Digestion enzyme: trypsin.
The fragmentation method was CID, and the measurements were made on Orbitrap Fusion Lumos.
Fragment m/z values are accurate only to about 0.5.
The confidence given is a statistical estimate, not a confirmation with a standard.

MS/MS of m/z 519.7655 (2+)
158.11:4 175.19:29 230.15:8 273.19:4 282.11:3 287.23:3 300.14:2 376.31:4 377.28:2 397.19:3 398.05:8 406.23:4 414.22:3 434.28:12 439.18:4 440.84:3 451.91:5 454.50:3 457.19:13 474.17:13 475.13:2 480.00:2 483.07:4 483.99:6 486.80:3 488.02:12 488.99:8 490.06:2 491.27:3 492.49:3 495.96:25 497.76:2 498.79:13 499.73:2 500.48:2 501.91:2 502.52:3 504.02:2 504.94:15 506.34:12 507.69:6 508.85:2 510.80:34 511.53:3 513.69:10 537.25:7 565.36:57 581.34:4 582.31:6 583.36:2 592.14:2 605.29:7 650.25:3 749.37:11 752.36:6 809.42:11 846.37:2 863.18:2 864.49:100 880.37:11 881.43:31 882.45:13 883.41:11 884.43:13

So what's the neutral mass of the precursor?
First m/z − 1.00728, then × 2: 1037.516 Da.

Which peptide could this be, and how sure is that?
[+229.1629]-GFMPSDR (99%)

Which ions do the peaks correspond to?
y1 +R: 175.19
y4 +PSD: 474.17
y5 +M: 605.29
y6 +F: 752.36
b1 +[+229.1629]-G: 287.23
b2 +F: 434.28
b3 +M: 565.36
b5 +PS: 749.37
b6 +D: 864.49
y1-17: 158.11
y2-17: 273.19
y4-17: 457.19
b6-18: 846.37
a2: 406.23
a3: 537.25
precursor-18^2: 510.80
y4 isotope: 475.13

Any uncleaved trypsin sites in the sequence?
No site was missed.